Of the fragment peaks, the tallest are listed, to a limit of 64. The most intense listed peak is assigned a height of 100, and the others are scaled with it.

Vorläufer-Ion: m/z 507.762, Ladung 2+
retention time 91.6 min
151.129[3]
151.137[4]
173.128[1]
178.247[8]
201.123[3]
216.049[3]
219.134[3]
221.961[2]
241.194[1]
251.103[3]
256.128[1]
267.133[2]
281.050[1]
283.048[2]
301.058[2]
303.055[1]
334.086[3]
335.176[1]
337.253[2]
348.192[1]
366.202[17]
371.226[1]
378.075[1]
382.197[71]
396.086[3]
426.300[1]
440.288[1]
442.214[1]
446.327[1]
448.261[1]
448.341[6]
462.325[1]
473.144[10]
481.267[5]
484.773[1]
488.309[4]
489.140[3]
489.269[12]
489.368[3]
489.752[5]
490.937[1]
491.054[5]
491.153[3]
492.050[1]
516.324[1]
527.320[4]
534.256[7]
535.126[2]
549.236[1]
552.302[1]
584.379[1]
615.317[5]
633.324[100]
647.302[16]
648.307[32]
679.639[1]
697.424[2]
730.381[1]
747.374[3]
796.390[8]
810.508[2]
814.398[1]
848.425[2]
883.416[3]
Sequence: SLFDAVYSL (99%)
Molecular formula: C48H71N9O15; Residues the ladder does not order: S1-L2
Fragment annotation:
633.324	b6+
382.197	y3+
796.390	b7+
534.256	b5+
481.267	y4+
615.317	b6-H2O+
219.134	y2+
883.416	b8+
201.123	b2+
251.103	int YS
348.192	b3+
173.128	a2+
814.398	y7+
552.302	y5+

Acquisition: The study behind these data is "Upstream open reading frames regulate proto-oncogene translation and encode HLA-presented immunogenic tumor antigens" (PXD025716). The biological source of the sample is Homo sapiens. The sample: material: CD34-enriched hematopoietic progenitor cells from mobilized blood; clinical group: benign (no hematological malignancy); extract: HLA class I peptides (W6/32 immunoaffinity); method: nano-LC-MS/MS, Orbitrap Fusion Lumos, CID, positive. Keep in mind that nobody digested this sample with a protease before measuring it. Ions fragmented via CID.